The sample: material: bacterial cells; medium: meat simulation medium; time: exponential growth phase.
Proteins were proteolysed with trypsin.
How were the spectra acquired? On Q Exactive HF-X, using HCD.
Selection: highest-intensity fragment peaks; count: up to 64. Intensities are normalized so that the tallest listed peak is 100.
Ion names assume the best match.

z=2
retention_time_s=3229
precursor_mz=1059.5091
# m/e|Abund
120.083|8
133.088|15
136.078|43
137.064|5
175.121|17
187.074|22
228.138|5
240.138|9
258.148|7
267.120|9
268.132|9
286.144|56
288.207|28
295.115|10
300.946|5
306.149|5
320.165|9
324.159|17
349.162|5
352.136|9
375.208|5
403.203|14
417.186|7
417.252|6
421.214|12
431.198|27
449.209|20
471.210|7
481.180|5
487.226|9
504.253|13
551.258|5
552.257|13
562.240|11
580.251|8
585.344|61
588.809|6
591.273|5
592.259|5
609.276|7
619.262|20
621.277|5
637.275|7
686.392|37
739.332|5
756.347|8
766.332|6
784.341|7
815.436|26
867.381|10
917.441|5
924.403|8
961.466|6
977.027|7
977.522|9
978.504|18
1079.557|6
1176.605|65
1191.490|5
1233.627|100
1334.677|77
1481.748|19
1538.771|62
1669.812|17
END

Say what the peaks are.
1233.627,y11
1334.677,y12
1176.605,y10
1538.771,y14
585.344,y5
286.144,b3
136.078,imm(Y)
686.392,y6
288.207,y2
431.198,b4-H2O
815.436,y7
187.074,b2
619.262,b6-H2O
449.209,b4
1481.748,y13
978.504,y8
175.121,y1
1669.812,y15
403.203,internal FTGP
552.257,a5
421.214,a4
562.240,b5-H2O
295.115,internal YM
867.381,b8-H2O
267.120,internal YM-CO
268.132,b3-H2O
320.165,internal GVY
352.136,internal YMG
580.251,b5
924.403,b9-H2O
120.083,imm(F)
756.347,a7
609.276,a6
784.341,b7
258.148,a3
637.275,b6
766.332,b7-H2O
417.252,y3
1079.557,y9
588.809,y10 2+
306.149,internal GFT

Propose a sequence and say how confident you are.
EGVYMGFTGPTYETPAEIR (prob. 99%)

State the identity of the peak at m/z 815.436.
Peak at m/z 815.436, assigned y7: the last 7 residues (ETPAEIR), charge 1+.

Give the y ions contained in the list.
y1, y2, y3, y5, y6, y7, y8, y9, y10, y11, y12, y13, y14 and y15.